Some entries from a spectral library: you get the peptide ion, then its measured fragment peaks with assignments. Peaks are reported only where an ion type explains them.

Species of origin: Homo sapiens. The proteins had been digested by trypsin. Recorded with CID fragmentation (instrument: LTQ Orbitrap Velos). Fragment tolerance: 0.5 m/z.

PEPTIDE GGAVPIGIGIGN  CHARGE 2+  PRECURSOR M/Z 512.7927
```
> 186.11,40 b3
> 190.10,20 y2
> 257.15,91 a4
> 285.12,180 b4
> 360.19,126 y4
> 361.26,35 y4 13C
> 477.32,20 b6-H2O
> 495.28,263 b6
> 496.24,74 b6 13C
> 530.30,122 y6
> 531.29,38 y6 13C
> 665.44,226 b8
> 666.47,89 b8 13C
> 740.45,999 y8
> 741.47,349 y8 13C
> 835.64,45 b10
> 836.54,23 b10 13C
```
Estimated confidence: 99%

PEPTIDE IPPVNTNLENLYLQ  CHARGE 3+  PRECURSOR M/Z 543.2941
```
> 260.11,138 y2
> 368.72,106 b7^2+
> 407.25,105 b4
> 423.19,185 y3
> 425.34,207 b8^2+
> 481.00,348 b9-H2O^2+
> 489.87,255 b9^2+
> 521.35,214 b5
> 603.40,993 b11^2+
> 650.32,706 y5
> 651.43,137 y5 13C
> 676.17,327 b12-H2O^2+
> 685.00,999 b12^2+
> 732.65,236 b13-H2O^2+
> 736.40,467 b7
> 737.39,97 b7 13C
> 741.33,450 b13^2+
> 779.32,437 y6
> 849.53,267 b8
> 892.48,105 y7
> 1205.63,147 b11
```
Estimated confidence: 99%